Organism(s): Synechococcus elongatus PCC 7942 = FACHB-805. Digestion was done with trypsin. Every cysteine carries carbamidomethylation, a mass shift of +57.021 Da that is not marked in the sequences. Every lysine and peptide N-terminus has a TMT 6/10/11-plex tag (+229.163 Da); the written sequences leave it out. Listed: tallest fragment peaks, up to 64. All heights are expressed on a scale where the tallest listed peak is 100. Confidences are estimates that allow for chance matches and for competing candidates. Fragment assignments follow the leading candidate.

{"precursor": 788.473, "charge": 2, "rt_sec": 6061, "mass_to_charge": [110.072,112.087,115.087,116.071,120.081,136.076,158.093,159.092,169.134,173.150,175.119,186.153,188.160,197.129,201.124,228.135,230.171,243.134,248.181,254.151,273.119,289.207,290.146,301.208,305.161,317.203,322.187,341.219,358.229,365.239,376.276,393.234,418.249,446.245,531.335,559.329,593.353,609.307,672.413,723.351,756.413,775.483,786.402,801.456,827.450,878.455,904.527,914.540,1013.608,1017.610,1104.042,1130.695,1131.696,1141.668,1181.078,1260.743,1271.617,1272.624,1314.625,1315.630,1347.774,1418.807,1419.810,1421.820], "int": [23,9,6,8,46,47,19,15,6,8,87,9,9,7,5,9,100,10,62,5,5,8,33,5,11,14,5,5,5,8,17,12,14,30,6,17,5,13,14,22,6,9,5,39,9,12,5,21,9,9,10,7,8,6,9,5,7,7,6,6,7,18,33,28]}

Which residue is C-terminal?
Arginine, written R.

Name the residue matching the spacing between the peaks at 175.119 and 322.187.
A residue mass of 147.068, that of phenylalanine (F), matches the observed gap of 147.068.

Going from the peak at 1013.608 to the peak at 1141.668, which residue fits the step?
Subtraction gives 128.060, which matches the residue mass of glutamine (Q) (128.059).

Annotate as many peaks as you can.
mz,ion
112.087,Imm-R-NH3
120.081,Imm-F
158.093,y1-NH3
175.119,y1
230.171,whole tag
289.207,a1
305.161,y2-NH3
317.203,b1
322.187,y2
341.219,int LVQ
418.249,a2
446.245,b2
531.335,a3
559.329,b3
672.413,b4
775.483,y6
801.456,b5
904.527,y7
914.540,b6
1013.608,b7
1017.610,y8
1130.695,y9
1131.696,y9 iso1
1141.668,b8

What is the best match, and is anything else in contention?
SEILELVQIFR
ID confidence: secure
Competing matches: none